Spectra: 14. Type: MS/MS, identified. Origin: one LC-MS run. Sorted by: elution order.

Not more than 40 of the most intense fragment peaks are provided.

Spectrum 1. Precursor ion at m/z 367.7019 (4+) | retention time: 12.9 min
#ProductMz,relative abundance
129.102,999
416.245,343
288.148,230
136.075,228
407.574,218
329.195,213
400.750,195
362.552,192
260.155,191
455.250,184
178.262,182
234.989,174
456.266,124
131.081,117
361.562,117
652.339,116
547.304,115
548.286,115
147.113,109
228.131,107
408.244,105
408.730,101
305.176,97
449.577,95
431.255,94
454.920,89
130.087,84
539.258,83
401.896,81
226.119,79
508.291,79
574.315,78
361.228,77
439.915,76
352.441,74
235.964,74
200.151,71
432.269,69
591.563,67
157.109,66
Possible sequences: {"RMKTGNKIRYNS": "secure, 99%"}
Peaks accounted for:
539.26,y4+
652.34,y5+
288.15,b2+
416.25,b3+
574.32,b5+
408.73,b7++
362.55,b9+++
454.92,b11+++
456.27,b8-H2O++
260.16,a2+
136.08,Y immonium

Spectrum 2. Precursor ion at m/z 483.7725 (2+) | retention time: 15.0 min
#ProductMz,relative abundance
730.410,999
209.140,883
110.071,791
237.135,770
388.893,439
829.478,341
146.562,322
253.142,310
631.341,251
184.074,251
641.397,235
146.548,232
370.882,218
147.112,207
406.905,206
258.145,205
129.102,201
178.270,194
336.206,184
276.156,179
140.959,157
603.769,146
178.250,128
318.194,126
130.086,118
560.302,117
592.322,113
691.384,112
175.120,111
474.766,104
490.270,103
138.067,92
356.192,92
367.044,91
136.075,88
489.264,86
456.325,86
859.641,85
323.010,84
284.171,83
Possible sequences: {"HVVAAGGVEK": "secure, 99%"}
From protein: Nicotinate-nucleotide pyrophosphorylase [carboxylating] (QPRT, Q15274); Residues: 174-183
Peaks accounted for:
147.11,y1+
276.16,y2+
489.26,y5+
560.30,y6+
631.34,y7+
730.41,y8+
829.48,y9+
237.14,b2+
336.21,b3+
592.32,b7+
691.38,b8+
129.10,y1-H2O+
130.09,y1-NH3+
258.15,y2-H2O+
318.19,b3-H2O+
209.14,a2+
474.77,parent-H2O++
110.07,H immonium

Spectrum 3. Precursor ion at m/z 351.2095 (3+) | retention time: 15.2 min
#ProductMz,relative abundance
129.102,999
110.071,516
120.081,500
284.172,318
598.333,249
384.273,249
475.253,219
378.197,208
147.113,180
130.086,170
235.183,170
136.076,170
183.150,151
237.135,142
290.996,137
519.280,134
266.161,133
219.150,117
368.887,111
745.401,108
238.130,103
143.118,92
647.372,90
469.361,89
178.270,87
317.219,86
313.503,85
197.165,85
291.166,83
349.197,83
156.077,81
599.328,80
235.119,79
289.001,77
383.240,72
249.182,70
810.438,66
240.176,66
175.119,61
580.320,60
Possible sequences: {"KIYKSDGIK": "probable, 90%"}
From protein: ADP/ATP translocase 2 (SLC25A5, P05141); Residues: 163-171
Peaks accounted for:
147.11,y1+
317.22,y3+
519.28,y5+
647.37,y6+
810.44,y7+
129.10,y1-H2O+
130.09,y1-NH3+
136.08,Y immonium

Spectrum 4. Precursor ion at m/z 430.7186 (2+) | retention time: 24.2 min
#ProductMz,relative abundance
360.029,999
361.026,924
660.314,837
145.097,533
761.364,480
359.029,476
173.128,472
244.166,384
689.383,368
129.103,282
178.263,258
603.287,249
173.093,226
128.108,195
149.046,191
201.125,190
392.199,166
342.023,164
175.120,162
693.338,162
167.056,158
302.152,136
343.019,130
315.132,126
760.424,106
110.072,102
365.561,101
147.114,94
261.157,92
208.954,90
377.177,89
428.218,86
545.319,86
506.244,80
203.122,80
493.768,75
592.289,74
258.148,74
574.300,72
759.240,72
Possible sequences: {"VTGPNMGGK": "secure, 99%"}
From protein: DNA mismatch repair protein Msh6 (MSH6, P52701); Residues: 1132-1140
Peaks accounted for:
147.11,y1+
261.16,y3+
392.20,y4+
506.24,y5+
603.29,y6+
302.15,y6++
660.31,y7+
761.36,y8+
201.13,b2+
258.15,b3+
129.10,y1-H2O+
173.13,a2+

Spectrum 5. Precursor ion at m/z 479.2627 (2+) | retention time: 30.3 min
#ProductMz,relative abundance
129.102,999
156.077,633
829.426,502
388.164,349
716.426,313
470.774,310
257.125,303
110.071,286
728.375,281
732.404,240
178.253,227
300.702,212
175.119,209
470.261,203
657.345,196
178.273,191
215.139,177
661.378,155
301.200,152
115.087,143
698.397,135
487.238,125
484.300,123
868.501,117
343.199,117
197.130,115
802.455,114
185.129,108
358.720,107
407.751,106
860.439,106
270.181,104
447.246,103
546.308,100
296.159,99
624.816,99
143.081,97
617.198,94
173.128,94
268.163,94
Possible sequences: {"KTAGLVMTH": "secure, 99%"}
From protein: Condensin complex subunit 1 (NCAPD2, Q15021); Residues: 1110-1118
Peaks accounted for:
156.08,y1+
257.13,y2+
388.16,y3+
487.24,y4+
657.35,y6+
728.38,y7+
829.43,y8+
802.46,b8+
470.26,parent-H2O++
270.18,GLV internal
343.20,TAGL internal
110.07,H immonium

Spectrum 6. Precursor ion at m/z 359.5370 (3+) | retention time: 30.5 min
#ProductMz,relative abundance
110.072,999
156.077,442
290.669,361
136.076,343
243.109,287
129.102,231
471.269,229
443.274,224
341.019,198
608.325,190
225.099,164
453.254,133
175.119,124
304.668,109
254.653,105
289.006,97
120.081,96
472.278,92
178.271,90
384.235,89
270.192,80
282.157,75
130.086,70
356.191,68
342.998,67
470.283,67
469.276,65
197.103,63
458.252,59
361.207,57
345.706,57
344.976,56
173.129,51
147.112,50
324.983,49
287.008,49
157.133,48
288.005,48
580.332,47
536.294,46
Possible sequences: {"RLNSHLLSH": "secure, 99%"}
From protein: Zinc finger protein 496 (ZNF496, Q96IT1); Residues: 473-481
Peaks accounted for:
156.08,y1+
243.11,y2+
356.19,y3+
469.28,y4+
270.19,b2+
384.24,b3+
471.27,b4+
608.33,b5+
304.67,b5++
361.21,b6++
225.10,y2-H2O+
453.25,b4-H2O+
443.27,a4+
580.33,a5+
110.07,H immonium

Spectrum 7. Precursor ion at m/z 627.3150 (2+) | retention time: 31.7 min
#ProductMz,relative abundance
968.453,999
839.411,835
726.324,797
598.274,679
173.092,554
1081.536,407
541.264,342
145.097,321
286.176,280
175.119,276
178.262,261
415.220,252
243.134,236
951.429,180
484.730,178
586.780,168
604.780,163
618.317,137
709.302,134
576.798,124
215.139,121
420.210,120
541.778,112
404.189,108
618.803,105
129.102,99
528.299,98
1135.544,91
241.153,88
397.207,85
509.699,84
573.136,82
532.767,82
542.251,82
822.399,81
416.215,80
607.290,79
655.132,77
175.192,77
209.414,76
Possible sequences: {"TAIELQGHNDR": "secure, 99%"}
From protein: WD repeat and FYVE domain-containing protein 2 (WDFY2, Q96P53); Residues: 234-244
Peaks accounted for:
175.12,y1+
404.19,y3+
598.27,y5+
726.32,y6+
839.41,y7+
420.21,y7++
968.45,y8+
484.73,y8++
1081.54,y9+
173.09,b2+
286.18,b3+
415.22,b4+
528.30,b5+
709.30,y6-NH3+
951.43,y8-NH3+
1135.54,y10-NH3+
397.21,b4-H2O+
145.10,a2+
618.32,parent-H2O++
618.80,parent-NH3++
215.14,IE-CO internal
243.13,IE internal

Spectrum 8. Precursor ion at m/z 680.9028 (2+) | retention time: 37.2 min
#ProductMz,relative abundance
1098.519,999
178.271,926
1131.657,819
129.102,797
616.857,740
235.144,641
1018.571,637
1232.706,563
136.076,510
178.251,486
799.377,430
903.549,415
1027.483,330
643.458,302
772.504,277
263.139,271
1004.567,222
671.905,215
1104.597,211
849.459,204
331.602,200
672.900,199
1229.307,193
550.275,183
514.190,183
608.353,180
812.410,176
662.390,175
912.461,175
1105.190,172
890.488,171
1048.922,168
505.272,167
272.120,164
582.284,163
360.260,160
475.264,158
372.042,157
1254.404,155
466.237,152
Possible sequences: {"KTIDMELVKRK": "secure, 99%"}
From protein: Transforming growth factor beta-1 proprotein (TGFB1, P01137); Residues: 34-44
Peaks accounted for:
643.46,y5+
772.50,y6+
903.55,y7+
1018.57,y8+
1131.66,y9+
1232.71,y10+
616.86,y10++
129.10,y1-H2O+
671.91,parent-H2O++

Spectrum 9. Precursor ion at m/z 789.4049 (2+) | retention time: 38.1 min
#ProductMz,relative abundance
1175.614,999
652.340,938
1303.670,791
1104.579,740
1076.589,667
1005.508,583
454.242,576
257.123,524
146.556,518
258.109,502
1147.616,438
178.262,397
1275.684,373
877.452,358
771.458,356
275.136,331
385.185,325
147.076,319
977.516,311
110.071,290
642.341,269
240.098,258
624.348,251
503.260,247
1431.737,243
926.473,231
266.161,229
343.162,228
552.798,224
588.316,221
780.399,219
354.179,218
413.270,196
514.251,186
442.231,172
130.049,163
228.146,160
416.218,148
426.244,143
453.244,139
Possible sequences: {"RAPEPTPQQVAQQQ": "secure, 99%"}
From protein: Chromodomain-helicase-DNA-binding protein 4 (CHD4, Q14839); Residues: 1899-1912
Peaks accounted for:
147.08,y1+
275.14,y2+
926.47,y8+
228.15,b2+
454.24,b4+
652.34,b6+
877.45,b8+
1005.51,b9+
503.26,b9++
1104.58,b10+
552.80,b10++
1175.61,b11+
588.32,b11++
1303.67,b12+
1431.74,b13+
130.05,y1-NH3+
257.12,y2-H2O+
258.11,y2-NH3+
385.19,y3-H2O+
426.24,a4+
624.35,a6+
977.52,a9+
1076.59,a10+
1147.62,a11+
1275.68,a12+
780.40,parent-H2O++
354.18,PQQ internal
453.24,PQQV internal

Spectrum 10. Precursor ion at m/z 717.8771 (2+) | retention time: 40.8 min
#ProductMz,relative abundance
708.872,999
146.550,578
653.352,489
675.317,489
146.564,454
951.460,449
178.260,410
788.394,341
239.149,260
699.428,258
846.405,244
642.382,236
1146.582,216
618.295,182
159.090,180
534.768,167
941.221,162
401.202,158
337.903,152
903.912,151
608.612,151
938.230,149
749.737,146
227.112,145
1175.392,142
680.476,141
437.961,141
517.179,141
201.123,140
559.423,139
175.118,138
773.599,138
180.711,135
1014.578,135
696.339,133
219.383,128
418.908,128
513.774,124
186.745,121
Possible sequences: {"EVVRYLGGSGGAGGR": "secure, 99%"}
From protein: Sterile alpha motif domain-containing protein 1 (SAMD1, Q6SPF0); Residues: 253-267
Peaks accounted for:
175.12,y1+
618.30,y8+
675.32,y9+
788.39,y10+
951.46,y11+
653.35,y14++
1146.58,b12+
201.12,a2+
708.87,parent-H2O++

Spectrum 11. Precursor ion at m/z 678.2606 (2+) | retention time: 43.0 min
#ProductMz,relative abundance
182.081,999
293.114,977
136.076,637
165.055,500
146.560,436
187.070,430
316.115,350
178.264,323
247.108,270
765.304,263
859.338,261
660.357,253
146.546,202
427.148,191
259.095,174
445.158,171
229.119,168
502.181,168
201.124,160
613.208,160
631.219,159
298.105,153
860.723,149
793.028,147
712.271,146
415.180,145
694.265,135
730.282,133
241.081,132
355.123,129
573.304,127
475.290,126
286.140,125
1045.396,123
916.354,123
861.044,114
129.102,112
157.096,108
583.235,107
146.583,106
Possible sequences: {"VEGEGEEEGEEY": "secure, 99%"}
Peaks accounted for:
182.08,y1+
229.12,b2+
286.14,b3+
415.18,b4+
859.34,b8+
916.35,b9+
1045.40,b10+
293.11,y2-H2O+
583.24,b6-H2O+
201.12,a2+
187.07,EG internal
241.08,EE-H2O internal
259.10,EE internal
298.11,EGE-H2O internal
316.12,EGE internal
445.16,EGEE internal
136.08,Y immonium

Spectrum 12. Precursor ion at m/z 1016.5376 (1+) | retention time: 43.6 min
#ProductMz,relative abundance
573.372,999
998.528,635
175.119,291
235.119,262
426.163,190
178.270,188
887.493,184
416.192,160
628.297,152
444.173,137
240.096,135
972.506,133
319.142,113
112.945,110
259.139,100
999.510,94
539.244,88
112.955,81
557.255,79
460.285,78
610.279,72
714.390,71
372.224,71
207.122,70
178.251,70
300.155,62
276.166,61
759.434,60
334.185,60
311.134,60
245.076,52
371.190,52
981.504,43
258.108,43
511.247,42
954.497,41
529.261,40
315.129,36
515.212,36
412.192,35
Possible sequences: {"EQADIALTR": "secure, 99%"}
From protein: Lysosome-associated membrane glycoprotein 5 (LAMP5, Q9UJQ1); Residues: 83-91
Peaks accounted for:
175.12,y1+
276.17,y2+
460.29,y4+
573.37,y5+
759.43,y7+
887.49,y8+
258.11,b2+
444.17,b4+
557.26,b5+
628.30,b6+
426.16,b4-H2O+
539.24,b5-H2O+
610.28,b6-H2O+
529.26,a5+
998.53,parent-H2O+
999.51,parent-NH3+
300.16,ADI internal
315.13,QAD internal
371.19,ADIA internal

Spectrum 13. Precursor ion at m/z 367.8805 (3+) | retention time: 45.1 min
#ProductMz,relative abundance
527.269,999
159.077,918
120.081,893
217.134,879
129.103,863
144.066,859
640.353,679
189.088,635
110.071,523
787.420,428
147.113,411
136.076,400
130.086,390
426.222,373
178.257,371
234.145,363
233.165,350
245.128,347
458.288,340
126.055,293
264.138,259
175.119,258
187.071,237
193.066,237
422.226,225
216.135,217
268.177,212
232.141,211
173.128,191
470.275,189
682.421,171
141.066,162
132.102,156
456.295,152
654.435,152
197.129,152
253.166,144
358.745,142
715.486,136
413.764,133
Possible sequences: {"DAAEIRLVSK": "probable, 90%"}
From protein: Nucleolin (NCL, P19338); Residues: 415-424
Peaks accounted for:
147.11,y1+
234.15,y2+
715.49,y6+
458.29,y8++
187.07,b2+
129.10,y1-H2O+
130.09,y1-NH3+
216.14,y2-H2O+
413.76,y7-H2O++
159.08,a2+
456.30,RLVS internal
470.28,AEIR internal
Likely co-fragmented peptide: DTPFLTGHGR (3+, m/z 367.52): y1+ 175.12, y2+ 232.14, y4+ 426.22, y5+ 527.27, y6+ 640.35, y7+ 787.42

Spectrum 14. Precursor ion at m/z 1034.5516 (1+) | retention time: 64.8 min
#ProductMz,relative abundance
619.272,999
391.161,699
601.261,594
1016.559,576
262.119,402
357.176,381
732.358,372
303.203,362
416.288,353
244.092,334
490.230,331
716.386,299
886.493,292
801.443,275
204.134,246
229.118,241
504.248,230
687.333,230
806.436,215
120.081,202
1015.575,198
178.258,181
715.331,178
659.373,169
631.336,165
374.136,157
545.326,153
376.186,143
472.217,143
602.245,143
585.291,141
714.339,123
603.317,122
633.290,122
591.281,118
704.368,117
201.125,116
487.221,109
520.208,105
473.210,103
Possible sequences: {"EVFNELVGK": "secure, 99%"}
From protein: Integrin beta-1 (ITGB1, P05556); Residues: 230-238
Peaks accounted for:
204.13,y2+
303.20,y3+
416.29,y4+
545.33,y5+
659.37,y6+
806.44,y7+
229.12,b2+
376.19,b3+
490.23,b4+
619.27,b5+
732.36,b6+
472.22,b4-H2O+
601.26,b5-H2O+
602.25,b5-NH3+
714.34,b6-H2O+
715.33,b6-NH3+
201.13,a2+
591.28,a5+
244.09,NE internal
262.12,FN internal
357.18,NEL internal
391.16,FNE internal
504.25,FNEL internal
120.08,F immonium

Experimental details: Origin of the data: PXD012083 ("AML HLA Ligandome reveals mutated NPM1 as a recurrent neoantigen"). The material is from Homo sapiens. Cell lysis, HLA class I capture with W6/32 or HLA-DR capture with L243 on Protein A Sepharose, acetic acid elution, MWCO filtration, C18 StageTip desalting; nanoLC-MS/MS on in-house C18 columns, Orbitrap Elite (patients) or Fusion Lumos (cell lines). The sample: clinical group: acute myeloid leukemia; extract: HLA-bound peptides (immunoprecipitation). Data were acquired on peptides that had not been treated with a protease. Fragmented by HCD.